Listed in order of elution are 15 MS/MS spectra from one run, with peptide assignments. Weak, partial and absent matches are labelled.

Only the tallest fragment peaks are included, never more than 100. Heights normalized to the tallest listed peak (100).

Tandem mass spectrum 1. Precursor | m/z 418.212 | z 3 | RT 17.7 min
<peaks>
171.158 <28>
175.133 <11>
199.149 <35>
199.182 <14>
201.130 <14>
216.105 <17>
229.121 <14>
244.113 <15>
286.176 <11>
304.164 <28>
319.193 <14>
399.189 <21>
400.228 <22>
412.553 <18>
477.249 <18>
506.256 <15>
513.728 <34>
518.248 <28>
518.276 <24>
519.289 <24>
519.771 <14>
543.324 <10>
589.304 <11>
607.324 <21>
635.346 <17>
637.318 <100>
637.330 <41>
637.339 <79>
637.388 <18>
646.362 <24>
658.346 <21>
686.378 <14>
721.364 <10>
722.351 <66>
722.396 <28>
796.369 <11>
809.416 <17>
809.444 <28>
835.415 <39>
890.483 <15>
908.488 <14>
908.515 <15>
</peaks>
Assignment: TNEVYKVDER
Estimated confidence: 90%
Mods: none; Calculated monoisotopic mass: 1251.6095 Da; Backbone bonds with an ion: 6 of 9; Order not fixed by the main ion series: T1-N2, V7-D8, E9-R10
Marked peaks:
304.164 y2+
518.248 y4+
646.362 y5+
809.416 y6+
908.488 y7+
519.289 y8++
216.105 b2+
890.483 y7-H2O+
412.553 prec-NH3+++

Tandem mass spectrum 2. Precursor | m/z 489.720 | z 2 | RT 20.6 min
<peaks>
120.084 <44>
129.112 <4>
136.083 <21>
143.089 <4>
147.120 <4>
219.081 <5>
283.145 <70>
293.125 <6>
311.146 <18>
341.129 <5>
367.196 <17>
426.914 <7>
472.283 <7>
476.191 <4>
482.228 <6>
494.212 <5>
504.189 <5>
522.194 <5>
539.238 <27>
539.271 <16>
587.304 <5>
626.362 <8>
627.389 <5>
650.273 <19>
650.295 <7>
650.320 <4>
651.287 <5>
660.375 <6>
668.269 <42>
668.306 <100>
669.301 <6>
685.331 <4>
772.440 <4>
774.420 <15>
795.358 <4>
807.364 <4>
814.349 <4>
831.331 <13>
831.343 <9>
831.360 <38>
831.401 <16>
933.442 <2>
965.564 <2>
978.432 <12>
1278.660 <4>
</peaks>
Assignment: FYEGDGYK
Estimated confidence: 80%
Marked peaks:
367.196 y3+
482.228 y4+
539.238 y5+
668.306 y6+
831.360 y7+
311.146 b2+
650.273 y6-H2O+
651.287 y6-NH3+
814.349 y7-NH3+
293.125 b2-H2O+
283.145 a2+
978.432 prec+
120.084 immonium F
669.301 y6+ M+1

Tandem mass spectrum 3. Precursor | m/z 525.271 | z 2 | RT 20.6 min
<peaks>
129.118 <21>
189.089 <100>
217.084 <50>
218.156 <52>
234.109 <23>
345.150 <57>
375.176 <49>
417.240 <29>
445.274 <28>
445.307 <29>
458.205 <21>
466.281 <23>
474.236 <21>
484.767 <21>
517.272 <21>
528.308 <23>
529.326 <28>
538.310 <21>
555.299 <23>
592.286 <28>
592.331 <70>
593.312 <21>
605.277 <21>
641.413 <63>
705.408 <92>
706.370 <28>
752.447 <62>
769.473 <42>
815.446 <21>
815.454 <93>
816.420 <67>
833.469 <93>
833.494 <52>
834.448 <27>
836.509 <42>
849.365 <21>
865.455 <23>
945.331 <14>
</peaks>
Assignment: SEQIM(ox)NLAK
Estimated confidence: 90%
Mods: oxidation on M5; Calculated monoisotopic mass: 1048.5223 Da; Backbone bonds with an ion: 5 of 8; Order not fixed by the main ion series: S1-E2, N6-L7, A8-K9
Marked peaks:
218.156 y2+
445.274 y4+
592.331 y5+
705.408 y6+
833.469 y7+
417.240 y7++
217.084 b2+
345.150 b3+
605.277 b5+
641.413 y6-CH4SO+
769.473 y7-CH4SO+
816.420 y7-NH3+
189.089 a2+
375.176 internal IM(ox)N

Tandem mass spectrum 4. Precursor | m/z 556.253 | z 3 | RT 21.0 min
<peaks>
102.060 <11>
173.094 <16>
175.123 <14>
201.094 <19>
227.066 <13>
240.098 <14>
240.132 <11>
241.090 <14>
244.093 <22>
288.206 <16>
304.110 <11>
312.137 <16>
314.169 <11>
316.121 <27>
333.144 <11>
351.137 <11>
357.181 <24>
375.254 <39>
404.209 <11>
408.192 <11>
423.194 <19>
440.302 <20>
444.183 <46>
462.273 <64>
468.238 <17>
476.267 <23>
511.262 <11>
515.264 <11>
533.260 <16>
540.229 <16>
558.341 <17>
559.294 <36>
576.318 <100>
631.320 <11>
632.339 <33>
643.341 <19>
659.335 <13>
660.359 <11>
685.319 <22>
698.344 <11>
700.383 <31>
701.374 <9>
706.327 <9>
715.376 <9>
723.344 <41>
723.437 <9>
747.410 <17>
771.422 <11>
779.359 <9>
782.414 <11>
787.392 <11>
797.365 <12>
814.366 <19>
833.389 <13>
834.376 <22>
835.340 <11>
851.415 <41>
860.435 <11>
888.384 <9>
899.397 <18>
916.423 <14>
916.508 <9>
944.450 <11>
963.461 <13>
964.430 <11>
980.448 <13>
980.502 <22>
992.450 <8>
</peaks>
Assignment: no confident match

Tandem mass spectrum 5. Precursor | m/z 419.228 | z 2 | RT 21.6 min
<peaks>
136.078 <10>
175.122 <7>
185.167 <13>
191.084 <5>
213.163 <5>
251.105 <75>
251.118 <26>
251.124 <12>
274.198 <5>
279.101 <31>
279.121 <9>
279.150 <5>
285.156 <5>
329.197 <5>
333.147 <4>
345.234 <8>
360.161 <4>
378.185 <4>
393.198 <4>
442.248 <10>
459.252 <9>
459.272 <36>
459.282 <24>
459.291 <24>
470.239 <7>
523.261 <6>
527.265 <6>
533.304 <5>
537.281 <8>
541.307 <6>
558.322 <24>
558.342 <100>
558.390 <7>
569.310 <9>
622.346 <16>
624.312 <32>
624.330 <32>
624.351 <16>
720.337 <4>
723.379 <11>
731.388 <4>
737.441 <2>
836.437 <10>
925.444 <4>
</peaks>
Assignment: no reliable match

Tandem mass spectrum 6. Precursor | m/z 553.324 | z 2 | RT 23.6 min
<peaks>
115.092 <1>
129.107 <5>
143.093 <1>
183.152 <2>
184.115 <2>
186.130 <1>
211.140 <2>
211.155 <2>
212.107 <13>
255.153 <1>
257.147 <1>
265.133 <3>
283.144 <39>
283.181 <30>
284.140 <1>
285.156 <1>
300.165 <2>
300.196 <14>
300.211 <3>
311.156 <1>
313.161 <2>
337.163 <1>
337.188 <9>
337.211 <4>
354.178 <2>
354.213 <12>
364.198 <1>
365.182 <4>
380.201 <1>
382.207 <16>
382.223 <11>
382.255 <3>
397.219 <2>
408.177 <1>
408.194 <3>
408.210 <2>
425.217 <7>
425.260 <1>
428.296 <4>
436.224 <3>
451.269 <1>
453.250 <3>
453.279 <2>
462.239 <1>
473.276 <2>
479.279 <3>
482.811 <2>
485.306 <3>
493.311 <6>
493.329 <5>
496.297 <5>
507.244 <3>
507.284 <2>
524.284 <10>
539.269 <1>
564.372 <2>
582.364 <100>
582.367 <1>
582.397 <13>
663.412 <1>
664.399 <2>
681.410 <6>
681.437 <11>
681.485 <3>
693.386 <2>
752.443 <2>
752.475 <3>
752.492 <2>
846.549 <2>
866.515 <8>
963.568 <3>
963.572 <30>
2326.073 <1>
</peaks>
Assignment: no peptide assigned

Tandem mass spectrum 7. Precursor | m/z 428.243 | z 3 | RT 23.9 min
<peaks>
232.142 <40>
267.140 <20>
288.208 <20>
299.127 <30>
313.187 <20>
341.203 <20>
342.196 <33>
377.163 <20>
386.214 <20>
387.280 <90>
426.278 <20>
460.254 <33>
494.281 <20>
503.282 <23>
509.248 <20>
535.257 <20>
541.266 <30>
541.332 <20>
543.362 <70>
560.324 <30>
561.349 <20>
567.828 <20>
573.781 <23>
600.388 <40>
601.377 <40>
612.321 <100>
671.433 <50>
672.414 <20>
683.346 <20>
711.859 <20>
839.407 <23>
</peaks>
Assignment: KDPEAAAGGVVLR
Estimated confidence: 95%
Mods: none; Calculated monoisotopic mass: 1281.7041 Da; Backbone bonds with an ion: 6 of 12; Order not fixed by the main ion series: K1-A5, G9-V10, L12-R13
Marked peaks:
288.208 y2+
387.280 y3+
543.362 y5+
600.388 y6+
671.433 y7+
541.266 b5+
612.321 b6+
683.346 b7+
313.187 a3+

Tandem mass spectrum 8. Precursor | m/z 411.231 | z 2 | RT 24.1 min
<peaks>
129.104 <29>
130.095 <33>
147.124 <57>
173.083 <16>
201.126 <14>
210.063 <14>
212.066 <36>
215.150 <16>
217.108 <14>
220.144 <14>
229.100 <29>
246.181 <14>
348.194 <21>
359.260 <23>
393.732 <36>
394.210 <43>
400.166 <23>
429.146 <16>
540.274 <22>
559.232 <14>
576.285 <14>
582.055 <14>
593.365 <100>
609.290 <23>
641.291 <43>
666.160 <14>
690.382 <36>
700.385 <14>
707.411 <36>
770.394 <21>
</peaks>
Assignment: NNSFLVK
Estimated confidence: 75%
Marked peaks:
246.181 y2+
359.260 y3+
593.365 y5+
707.411 y6+
229.100 b2+
576.285 b5+
129.104 y1-H2O+
690.382 y6-NH3+
212.066 b2-NH3+
559.232 b5-NH3+
348.194 internal SFL

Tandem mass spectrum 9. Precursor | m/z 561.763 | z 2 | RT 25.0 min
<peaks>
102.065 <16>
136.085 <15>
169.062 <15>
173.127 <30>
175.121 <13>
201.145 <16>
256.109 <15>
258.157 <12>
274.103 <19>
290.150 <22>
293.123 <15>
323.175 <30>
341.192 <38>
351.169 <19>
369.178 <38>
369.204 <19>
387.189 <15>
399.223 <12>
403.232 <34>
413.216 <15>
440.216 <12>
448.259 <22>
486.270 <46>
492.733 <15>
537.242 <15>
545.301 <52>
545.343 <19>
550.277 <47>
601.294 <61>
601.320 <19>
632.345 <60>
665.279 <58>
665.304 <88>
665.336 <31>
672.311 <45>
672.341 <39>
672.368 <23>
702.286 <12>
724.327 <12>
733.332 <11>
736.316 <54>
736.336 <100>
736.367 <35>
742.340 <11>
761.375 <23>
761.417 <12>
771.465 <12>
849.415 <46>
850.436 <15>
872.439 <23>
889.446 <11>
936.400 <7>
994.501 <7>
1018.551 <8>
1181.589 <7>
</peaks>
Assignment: EGSLADM(ox)IDR
Estimated confidence: 95%
Mods: oxidation on M7; Calculated monoisotopic mass: 1121.5023 Da; Backbone bonds with an ion: 7 of 9; Order not fixed by the main ion series: E1-S3
Marked peaks:
175.121 y1+
290.150 y2+
403.232 y3+
550.277 y4+
665.304 y5+
736.336 y6+
849.415 y7+
274.103 b3+
387.189 b4+
486.270 y4-CH4SO+
601.294 y5-CH4SO+
672.341 y6-CH4SO+
169.062 b2-H2O+
369.178 b4-H2O+
440.216 b5-H2O+
702.286 b7-H2O+

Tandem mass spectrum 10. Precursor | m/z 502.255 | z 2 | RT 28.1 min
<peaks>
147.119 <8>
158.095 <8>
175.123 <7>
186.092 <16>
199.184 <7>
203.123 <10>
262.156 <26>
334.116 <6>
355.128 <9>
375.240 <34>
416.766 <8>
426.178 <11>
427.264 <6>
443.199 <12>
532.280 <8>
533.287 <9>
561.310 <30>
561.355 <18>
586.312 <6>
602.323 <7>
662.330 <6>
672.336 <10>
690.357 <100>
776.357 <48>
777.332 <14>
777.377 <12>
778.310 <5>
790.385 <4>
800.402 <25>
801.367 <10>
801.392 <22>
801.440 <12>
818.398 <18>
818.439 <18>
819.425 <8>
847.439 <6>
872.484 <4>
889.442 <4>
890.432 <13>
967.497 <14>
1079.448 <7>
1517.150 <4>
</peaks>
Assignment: GGAQEWLSR
Estimated confidence: 98%
Mods: none; Calculated monoisotopic mass: 1002.4883 Da; Backbone bonds with an ion: 7 of 8; Order not fixed by the main ion series: none
Marked peaks:
175.123 y1+
262.156 y2+
375.240 y3+
561.310 y4+
690.357 y5+
818.398 y6+
889.442 y7+
186.092 b3+
443.199 b5+
672.336 y5-H2O+
800.402 y6-H2O+
801.392 y6-NH3+
426.178 b5-NH3+
158.095 a3+

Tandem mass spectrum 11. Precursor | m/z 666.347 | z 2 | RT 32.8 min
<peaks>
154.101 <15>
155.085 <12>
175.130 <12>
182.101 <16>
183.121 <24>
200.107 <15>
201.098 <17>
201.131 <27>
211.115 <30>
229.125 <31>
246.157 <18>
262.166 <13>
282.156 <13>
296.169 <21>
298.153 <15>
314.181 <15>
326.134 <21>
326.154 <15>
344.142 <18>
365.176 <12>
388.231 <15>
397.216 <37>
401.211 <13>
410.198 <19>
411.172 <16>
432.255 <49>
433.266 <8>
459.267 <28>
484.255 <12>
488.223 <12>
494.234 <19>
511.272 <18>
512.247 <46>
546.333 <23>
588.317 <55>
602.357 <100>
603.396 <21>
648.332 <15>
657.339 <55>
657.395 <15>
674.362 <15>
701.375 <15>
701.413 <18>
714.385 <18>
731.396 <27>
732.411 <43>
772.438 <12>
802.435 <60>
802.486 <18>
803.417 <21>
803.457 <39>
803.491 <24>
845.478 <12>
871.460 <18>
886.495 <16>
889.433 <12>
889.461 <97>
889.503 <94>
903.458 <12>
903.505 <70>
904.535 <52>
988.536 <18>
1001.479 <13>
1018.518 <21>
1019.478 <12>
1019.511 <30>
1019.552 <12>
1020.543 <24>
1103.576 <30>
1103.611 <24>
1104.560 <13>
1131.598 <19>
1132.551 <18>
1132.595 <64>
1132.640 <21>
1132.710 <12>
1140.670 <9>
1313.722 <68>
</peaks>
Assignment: EVDVSTLEAGGVR
Estimated confidence: 98%
Mods: none; Calculated monoisotopic mass: 1330.6729 Da; Backbone bonds with an ion: 9 of 12; Order not fixed by the main ion series: E1-V2, G11-R13
Marked peaks:
388.231 y4+
459.267 y5+
588.317 y6+
701.375 y7+
802.435 y8+
889.461 y9+
988.536 y10+
1103.576 y11+
229.125 b2+
344.142 b3+
1001.479 b10+
314.181 y3-NH3+
871.460 y9-H2O+
211.115 b2-H2O+
326.134 b3-H2O+
512.247 b5-H2O+
201.131 a2+
657.339 prec-H2O++

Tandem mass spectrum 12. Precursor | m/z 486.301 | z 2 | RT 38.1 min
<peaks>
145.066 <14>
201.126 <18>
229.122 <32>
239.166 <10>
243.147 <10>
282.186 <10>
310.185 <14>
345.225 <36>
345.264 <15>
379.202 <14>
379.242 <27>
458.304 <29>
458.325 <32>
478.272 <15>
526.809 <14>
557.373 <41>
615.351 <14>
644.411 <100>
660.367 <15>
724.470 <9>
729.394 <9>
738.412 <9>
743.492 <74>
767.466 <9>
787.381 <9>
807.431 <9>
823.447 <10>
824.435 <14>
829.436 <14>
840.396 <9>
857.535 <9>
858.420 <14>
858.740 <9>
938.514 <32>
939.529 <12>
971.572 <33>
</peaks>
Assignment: EVVSVLGLR
Estimated confidence: 95%
Mods: none; Calculated monoisotopic mass: 970.5811 Da; Backbone bonds with an ion: 5 of 8; Order not fixed by the main ion series: E1-V2, G7-R9
Marked peaks:
345.225 y3+
458.304 y4+
557.373 y5+
644.411 y6+
743.492 y7+
229.122 b2+
310.185 b3-H2O+
201.126 a2+

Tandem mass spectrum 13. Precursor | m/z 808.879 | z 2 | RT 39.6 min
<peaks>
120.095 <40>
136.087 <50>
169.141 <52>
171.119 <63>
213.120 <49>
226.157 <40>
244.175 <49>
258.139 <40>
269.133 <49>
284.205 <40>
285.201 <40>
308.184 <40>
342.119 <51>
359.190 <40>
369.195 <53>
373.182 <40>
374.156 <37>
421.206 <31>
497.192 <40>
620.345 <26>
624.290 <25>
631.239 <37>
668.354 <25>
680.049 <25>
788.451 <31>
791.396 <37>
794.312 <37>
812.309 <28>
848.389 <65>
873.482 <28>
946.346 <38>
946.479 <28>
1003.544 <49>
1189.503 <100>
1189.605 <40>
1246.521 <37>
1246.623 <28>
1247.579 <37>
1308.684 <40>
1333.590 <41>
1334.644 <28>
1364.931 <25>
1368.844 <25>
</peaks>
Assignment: GLLSGPEDYYYDPK
Estimated confidence: 95%
Mods: none; Calculated monoisotopic mass: 1615.7406 Da; Backbone bonds with an ion: 7 of 13; Order not fixed by the main ion series: G1-L2, P6-D8, P13-K14
Marked peaks:
244.175 y2+
359.190 y3+
848.389 y6+
1189.503 y9+
1246.521 y10+
1333.590 y11+
171.119 b2+
284.205 b3+
226.157 y2-H2O+
946.346 y7-NH3+

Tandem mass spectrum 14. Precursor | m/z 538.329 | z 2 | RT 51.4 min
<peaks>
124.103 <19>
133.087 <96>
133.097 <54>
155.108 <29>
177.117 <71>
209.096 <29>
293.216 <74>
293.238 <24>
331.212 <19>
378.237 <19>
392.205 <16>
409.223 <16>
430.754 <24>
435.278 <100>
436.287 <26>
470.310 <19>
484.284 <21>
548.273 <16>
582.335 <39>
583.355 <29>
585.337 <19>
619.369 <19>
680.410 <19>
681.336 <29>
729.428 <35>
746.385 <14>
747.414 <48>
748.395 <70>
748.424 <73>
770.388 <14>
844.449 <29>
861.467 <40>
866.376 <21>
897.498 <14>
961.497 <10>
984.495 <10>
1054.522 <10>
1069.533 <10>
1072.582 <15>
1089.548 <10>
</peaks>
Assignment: no peptide assigned

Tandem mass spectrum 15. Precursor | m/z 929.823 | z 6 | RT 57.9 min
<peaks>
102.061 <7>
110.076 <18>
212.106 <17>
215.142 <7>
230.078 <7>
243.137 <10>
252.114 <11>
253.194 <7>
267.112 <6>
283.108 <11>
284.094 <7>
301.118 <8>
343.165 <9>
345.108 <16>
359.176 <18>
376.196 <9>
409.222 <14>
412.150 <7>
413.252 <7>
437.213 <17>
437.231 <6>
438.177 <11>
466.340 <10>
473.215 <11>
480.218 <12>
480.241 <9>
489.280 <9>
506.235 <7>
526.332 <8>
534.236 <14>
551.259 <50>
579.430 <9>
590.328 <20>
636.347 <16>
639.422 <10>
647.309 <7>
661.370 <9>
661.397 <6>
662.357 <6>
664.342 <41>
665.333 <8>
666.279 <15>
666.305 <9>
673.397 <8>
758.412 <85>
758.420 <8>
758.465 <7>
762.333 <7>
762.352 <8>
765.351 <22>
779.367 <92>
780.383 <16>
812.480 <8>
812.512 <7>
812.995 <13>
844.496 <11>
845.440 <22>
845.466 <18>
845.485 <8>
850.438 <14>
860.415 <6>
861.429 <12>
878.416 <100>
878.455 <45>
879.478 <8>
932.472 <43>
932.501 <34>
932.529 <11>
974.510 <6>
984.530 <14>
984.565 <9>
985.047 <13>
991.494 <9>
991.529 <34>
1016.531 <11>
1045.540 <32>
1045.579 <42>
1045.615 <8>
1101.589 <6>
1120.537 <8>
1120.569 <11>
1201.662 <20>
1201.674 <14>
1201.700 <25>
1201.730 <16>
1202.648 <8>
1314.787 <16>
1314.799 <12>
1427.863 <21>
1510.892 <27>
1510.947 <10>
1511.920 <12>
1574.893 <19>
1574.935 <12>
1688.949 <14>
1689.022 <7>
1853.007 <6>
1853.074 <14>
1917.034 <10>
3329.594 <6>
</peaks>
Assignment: not identified

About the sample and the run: The study's record names Arabidopsis thaliana and Zea mays. Digested with trypsin. These spectra were measured on TripleTOF 5600.